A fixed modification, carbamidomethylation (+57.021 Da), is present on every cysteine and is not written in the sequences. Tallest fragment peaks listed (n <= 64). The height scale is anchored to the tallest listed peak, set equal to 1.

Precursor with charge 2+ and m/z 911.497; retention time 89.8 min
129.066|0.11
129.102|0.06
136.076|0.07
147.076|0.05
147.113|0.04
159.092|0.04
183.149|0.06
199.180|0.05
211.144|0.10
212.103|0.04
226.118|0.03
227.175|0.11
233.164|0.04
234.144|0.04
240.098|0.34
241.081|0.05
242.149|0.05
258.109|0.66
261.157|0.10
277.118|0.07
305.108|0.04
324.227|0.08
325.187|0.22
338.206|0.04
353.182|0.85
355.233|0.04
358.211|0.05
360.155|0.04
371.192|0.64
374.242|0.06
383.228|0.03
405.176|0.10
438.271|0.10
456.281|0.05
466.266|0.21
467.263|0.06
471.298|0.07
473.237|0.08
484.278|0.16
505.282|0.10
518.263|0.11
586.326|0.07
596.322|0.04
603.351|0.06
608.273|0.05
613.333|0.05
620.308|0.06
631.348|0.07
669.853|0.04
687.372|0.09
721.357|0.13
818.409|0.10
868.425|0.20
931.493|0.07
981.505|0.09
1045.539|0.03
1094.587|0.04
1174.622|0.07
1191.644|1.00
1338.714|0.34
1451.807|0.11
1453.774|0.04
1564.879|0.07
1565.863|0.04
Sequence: EQLLFPLIFTDMLNK 0.99
PTMs: none; Chemical formula: C86H136N18O23S; Monoisotopic mass: 1820.9746 Da; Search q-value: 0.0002; Taxon: Psylliodes chrysocephalus; Precursor neutral mass: 1820.979 Da; Residues the ladder does not order: E1-Q2
Interpreted peaks: 1191.644 is y10, 353.182 is b3-18, 258.109 is b2, 371.192 is b3, 1338.714 is y11, 240.098 is b2-18, 466.266 is b4-18, 868.425 is y7, 484.278 is b4, 721.357 is y6, 1451.807 is y12, 227.175 is internal-LL, 261.157 is y2, 211.144 is internal-PL, 505.282 is y4, 981.505 is y8, 687.372 is internal-PLIFTD, 324.227 is internal-PLI, 631.348 is b5, 1174.622 is y10-17, 471.298 is internal-LLFP, 1564.879 is y13, 374.242 is y3, 620.308 is y5, 183.149 is internal-PL-28, 603.351 is a5, 129.102 is y1-18, 241.081 is b2-17, 199.180 is internal-LL-28, 242.149 is internal-QL, 613.333 is b5-18, 456.281 is a4, 358.211 is internal-LFP, 596.322 is y10^2, 1094.587 is y9, 147.113 is y1, 669.853 is y11^2, 355.233 is internal-QLL

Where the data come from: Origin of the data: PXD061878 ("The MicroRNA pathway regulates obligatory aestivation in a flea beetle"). The material is from Psylliodes chrysocephalus. The sample: material: whole body, adult females (pool of 4). The peptides come from proteins digested with trypsin. Instrument and fragmentation method: Q Exactive, HCD.